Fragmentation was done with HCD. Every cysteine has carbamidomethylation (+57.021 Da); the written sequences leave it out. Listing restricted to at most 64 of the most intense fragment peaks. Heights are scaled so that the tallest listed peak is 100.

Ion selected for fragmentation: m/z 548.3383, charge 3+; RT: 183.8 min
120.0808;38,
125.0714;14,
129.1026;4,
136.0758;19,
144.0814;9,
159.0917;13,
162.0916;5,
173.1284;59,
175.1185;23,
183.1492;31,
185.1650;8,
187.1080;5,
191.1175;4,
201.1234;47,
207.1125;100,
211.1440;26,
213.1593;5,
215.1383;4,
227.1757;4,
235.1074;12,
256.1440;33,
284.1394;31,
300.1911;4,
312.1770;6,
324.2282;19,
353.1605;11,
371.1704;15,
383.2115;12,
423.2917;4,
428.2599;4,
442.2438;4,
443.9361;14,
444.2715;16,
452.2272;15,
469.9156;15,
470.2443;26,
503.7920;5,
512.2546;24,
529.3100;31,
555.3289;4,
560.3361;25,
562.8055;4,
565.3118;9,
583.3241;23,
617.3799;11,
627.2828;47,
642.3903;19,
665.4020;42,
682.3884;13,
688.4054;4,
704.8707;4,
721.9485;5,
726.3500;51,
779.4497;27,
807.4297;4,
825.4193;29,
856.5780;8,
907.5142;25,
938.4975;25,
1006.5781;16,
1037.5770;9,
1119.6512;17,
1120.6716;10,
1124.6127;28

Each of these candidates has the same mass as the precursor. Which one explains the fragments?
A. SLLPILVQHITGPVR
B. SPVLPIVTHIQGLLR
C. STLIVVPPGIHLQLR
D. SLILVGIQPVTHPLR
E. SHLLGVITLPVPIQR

Option A.

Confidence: 0.99
Assigned peaks: 173.13 [a2] | 175.12 [y1] | 201.12 [b2] | 324.23 [LLP internal] | 428.26 [y4] | 443.94 [y12+++] | 444.27 [y12+++ M+1] | 503.79 [y9++] | 529.31 [y5] | 560.34 [y10++] | 642.39 [y6] | 665.40 [y12++] | 721.95 [y13++] | 779.45 [y7] | 907.51 [y8] | 1006.58 [y9] | 1119.65 [y10]
Further peaks fit a co-eluting peptide: SFPWSVLVVDEAHR (3+), giving 235.11 [b2] | 312.18 [y2] | 383.21 [y3] | 512.25 [y4] | 627.28 [y5] | 726.35 [y6] | 825.42 [y7] | 938.50 [y8] | 1037.58 [y9]